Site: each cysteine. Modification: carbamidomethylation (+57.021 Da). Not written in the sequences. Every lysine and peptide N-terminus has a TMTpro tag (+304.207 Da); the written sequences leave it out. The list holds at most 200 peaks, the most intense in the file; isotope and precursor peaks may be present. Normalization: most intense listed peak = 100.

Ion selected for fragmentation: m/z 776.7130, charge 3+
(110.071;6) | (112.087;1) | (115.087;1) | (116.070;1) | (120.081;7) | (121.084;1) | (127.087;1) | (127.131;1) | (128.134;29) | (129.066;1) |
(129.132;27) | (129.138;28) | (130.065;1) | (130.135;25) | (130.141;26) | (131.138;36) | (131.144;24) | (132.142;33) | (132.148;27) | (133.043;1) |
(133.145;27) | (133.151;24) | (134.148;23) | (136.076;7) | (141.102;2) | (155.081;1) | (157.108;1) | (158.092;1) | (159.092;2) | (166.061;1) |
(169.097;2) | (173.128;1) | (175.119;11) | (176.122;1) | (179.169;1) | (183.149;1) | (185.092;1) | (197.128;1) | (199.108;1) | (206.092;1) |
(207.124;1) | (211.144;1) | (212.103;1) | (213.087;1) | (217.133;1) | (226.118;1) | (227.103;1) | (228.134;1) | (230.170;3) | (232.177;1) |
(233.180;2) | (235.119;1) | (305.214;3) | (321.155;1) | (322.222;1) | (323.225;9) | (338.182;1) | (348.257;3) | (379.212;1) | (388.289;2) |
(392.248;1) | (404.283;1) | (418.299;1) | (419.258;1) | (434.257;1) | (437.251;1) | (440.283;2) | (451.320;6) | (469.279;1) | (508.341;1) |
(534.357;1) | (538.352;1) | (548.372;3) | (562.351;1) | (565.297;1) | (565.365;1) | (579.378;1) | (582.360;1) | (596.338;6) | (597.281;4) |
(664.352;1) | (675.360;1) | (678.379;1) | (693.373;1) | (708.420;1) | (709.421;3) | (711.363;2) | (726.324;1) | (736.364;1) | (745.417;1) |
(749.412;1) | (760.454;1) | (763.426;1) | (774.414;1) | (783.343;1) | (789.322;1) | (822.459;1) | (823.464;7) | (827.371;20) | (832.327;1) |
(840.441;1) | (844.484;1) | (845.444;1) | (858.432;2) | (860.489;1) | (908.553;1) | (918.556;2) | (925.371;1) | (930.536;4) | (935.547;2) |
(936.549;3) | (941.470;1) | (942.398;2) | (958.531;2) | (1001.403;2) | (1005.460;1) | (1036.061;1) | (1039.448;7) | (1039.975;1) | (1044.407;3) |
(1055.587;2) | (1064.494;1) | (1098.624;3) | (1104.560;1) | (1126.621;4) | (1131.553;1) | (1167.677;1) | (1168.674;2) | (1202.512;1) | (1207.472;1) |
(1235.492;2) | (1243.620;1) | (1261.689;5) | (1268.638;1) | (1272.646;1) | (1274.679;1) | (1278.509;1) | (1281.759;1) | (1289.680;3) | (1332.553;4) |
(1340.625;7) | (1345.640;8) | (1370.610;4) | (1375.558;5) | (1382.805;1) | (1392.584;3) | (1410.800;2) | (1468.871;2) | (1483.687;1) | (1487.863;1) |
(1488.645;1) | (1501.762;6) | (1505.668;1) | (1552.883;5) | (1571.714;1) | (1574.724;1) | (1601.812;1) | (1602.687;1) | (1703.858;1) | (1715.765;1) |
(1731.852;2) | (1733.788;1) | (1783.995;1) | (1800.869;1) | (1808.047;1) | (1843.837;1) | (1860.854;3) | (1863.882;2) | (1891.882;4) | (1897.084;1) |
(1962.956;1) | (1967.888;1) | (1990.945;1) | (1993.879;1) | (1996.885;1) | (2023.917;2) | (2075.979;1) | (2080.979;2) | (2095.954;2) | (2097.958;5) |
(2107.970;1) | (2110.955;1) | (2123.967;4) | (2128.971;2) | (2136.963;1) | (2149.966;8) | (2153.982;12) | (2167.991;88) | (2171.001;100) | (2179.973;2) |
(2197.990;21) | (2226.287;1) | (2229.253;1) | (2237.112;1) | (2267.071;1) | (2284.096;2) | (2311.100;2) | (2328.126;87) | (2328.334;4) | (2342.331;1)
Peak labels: no assignments
Proposed sequence: unidentified
Neutral mass: 2327.117 Da

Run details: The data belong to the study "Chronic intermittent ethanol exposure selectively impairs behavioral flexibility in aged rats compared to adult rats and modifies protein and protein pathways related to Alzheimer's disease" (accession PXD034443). Source species: Rattus norvegicus. Recorded for this sample: material: hippocampus; time: aged (70 weeks old at start); tmt mix: ethanol gavage and water gavage rats; fraction: 2. Protease: trypsin. What were the spectra measured on? Q Exactive HF.